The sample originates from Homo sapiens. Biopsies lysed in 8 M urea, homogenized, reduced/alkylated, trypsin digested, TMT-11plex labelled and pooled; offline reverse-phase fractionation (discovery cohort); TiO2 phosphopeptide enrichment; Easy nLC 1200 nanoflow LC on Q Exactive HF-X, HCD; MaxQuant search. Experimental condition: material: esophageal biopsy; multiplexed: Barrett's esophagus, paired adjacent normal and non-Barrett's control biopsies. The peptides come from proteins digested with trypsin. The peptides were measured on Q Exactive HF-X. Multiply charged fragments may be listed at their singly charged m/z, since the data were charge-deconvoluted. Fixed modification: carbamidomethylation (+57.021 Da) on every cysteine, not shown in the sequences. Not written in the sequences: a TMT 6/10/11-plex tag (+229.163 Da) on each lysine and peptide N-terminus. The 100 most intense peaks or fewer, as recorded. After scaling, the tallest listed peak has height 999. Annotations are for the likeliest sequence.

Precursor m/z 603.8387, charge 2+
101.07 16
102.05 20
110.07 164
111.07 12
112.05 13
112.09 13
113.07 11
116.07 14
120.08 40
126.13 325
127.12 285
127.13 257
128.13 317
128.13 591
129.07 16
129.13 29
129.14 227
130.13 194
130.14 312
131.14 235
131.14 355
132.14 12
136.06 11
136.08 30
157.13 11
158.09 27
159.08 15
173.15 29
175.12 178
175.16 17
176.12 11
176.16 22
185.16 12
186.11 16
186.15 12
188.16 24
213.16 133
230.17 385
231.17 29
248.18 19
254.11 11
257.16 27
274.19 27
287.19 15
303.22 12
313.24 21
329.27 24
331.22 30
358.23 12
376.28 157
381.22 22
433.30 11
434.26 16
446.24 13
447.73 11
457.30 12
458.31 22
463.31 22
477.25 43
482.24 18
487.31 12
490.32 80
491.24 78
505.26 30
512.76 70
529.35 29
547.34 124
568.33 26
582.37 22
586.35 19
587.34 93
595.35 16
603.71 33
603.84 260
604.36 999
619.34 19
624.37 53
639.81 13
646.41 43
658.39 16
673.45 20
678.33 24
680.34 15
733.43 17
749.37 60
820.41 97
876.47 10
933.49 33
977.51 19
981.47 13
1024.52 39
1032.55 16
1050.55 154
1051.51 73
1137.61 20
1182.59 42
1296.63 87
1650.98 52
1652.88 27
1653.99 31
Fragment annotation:
| m/z | ion |
|---|---|
| 175.12 | y1 |
| 274.19 | y2 |
| 458.31 | y4 |
| 529.35 | y5 |
| 658.39 | y6 |
| 876.47 | y8 |
| 331.22 | b1 |
| 678.33 | b4 |
| 749.37 | b5 |
| 820.41 | b6 |
| 933.49 | b7 |
| 1032.55 | b8 |
| 158.09 | y1-NH3 |
| 257.16 | y2-NH3 |
| 303.22 | a1 |
| 434.26 | a2 |
| 603.84 | parent++ |
| 102.05 | E immonium |
| 112.09 | R-NH3 immonium |
| 230.17 | intact tag |
| 126.13 | tag reporter |
| 127.12 | tag reporter |
| 127.13 | tag reporter |
| 128.13 | tag reporter |
| 128.13 | tag reporter |
| 129.13 | tag reporter |
| 129.14 | tag reporter |
| 130.13 | tag reporter |
| 130.14 | tag reporter |
| 131.14 | tag reporter |
| 131.14 | tag reporter |
| 132.14 | tag reporter isotope |
| 176.12 | y1 isotope |
| 231.17 | intact tag isotope |
First choice: TMSEAALVR
Conf.: almost certain
PTMs: only the fixed ones; Molecular formula: C48[13C]4H92N13[15N]O16S; Matched intensity: 57%; Bond coverage: 7 of 8; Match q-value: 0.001; Protein match: Ras association domain-containing protein 6 (RASSF6, Q6ZTQ3); Order not shown by the fragments: M2-S3